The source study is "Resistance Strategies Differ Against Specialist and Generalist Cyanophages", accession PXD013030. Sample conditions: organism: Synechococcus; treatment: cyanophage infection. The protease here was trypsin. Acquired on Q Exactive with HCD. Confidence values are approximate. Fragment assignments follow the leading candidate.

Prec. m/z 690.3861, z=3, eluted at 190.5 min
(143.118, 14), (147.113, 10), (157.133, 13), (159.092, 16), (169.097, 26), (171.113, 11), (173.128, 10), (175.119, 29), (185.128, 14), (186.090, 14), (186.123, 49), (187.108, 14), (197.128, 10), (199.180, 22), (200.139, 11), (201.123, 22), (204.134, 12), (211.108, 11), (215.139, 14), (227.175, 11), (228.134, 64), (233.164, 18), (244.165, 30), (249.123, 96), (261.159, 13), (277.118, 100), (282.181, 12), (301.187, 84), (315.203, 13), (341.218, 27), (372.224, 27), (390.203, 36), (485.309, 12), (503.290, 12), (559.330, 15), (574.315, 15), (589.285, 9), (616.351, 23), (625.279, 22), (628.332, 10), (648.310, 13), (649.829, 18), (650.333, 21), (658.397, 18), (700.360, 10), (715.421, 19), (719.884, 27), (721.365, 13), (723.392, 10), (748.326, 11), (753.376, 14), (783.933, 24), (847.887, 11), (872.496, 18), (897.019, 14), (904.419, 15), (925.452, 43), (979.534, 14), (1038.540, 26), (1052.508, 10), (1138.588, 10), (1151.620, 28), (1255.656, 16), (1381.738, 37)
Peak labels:
* 186.123 = y1-H2O
* 187.108 = y1-NH3
* 204.134 = y1
* 249.123 = a2
* 277.118 = b2
* 282.181 = internal IAP
* 301.187 = y2
* 372.224 = y3
* 390.203 = b3
* 485.309 = y4
* 503.290 = b4
* 616.351 = y5
* 625.279 = internal PPTDVD
* 628.332 = b11(2+)
* 715.421 = y6
* 719.884 = y13(2+)
* 783.933 = y14(2+)
* 897.019 = y16(2+)
* 1255.656 = b11
Call: FELIKPPTDVDVVMIAPK[+57.0215]
ID confidence: 75%